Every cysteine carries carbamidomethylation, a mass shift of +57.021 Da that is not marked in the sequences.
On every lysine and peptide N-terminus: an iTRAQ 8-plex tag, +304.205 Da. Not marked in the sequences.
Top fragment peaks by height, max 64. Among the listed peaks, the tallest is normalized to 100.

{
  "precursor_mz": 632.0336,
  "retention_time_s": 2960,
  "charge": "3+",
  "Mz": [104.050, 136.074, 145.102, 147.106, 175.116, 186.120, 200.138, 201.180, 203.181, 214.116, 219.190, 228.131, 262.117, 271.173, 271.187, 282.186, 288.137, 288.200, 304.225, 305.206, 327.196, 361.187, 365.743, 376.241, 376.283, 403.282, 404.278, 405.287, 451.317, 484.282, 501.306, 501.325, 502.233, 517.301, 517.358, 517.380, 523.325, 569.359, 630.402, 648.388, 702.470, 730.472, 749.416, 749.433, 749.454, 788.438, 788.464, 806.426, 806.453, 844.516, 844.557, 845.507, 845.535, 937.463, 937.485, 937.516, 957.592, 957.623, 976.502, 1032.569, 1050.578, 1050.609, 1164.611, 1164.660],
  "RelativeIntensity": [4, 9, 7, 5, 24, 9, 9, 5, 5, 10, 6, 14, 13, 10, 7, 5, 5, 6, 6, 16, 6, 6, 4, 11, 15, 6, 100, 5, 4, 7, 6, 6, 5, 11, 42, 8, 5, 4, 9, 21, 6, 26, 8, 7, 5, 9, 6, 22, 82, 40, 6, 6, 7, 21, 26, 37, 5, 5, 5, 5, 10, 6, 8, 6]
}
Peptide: VLNVNLMGTFNVIR
Match probability: 99%
Competing matches: none in contention
Modified residues: only the fixed ones
Formula: C78[13C]7H144N23[15N]O22S
Calculated mass: 1893.0813 Da
Matched intensity: 62%
Protein: Ketoreductase domain-containing protein (HSD17B10, A0ABI7W894)
Location: 117-130
Taxon: Felis catus
Precursor neutral mass: 1893.079 Da
Stretches of unproven order: N3-V4, N11-V12
Labelled peaks: {"M immonium": 104.050, "y1": 175.116, "int(LN-CO)": 200.138, "int(NV)": 214.116, "int(LN)": 228.131, "int(FN)": 262.117, "y2-NH3": 271.173, "y2": 288.200, "int(FNV)": 361.187, "a1": 376.283, "b1": 404.278, "y4-NH3": 484.282, "y4": 501.306, "b2": 517.358, "y5": 648.388, "b4": 730.472, "y6": 749.433, "y7-H2O": 788.438, "y7": 806.453, "b5": 844.516, "y8": 937.485, "b6": 957.592, "y9-H2O": 1032.569, "y9": 1050.578, "y10": 1164.611}

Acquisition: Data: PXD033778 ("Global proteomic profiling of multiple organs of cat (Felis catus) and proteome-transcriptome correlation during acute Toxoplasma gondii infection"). The material is from Felis catus. Recorded for this sample: time: 7 days post-infection. The sample was digested using trypsin. Tandem mass spectra were obtained on TripleTOF 5600.